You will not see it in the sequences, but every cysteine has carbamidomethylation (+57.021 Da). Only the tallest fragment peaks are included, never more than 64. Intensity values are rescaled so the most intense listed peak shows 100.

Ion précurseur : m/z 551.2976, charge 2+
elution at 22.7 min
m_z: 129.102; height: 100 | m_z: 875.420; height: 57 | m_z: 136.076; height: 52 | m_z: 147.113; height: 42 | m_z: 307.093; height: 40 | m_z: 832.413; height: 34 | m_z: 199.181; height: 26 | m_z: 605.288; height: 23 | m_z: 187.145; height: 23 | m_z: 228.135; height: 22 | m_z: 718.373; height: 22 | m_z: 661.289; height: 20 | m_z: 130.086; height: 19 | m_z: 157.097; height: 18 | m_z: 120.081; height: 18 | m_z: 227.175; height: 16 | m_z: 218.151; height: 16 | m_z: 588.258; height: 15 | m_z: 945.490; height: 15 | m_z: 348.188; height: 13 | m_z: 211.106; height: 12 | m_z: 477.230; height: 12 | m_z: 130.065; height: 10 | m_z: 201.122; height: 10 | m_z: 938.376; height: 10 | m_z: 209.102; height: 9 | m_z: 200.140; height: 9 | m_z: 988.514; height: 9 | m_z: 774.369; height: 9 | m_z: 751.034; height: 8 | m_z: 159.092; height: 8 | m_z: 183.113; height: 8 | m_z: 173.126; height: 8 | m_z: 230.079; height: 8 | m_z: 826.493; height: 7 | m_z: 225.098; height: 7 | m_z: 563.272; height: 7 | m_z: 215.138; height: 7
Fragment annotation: [(147.113, "y1 +K"), (348.188, "y3 +NS"), (477.230, "y4 +E"), (605.288, "y5 +Q"), (718.373, "y6 +I"), (832.413, "y7 +N"), (945.490, "y8 +I"), (157.097, "b2 +GV"), (130.086, "y1-17"), (588.258, "y5-17"), (129.102, "a2"), (200.140, "internal IN-28"), (228.135, "internal IN")]
Candidate peptides:
#1 GVINIQENSK [99%]
Modified residues: none
Share of listed intensity explained: 46%
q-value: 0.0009
Observed mass: 1100.581 Da

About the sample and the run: Sample details: organism: Plasmodium falciparum. The peptides result from digestion with trypsin. MS2 fragmentation method: HCD.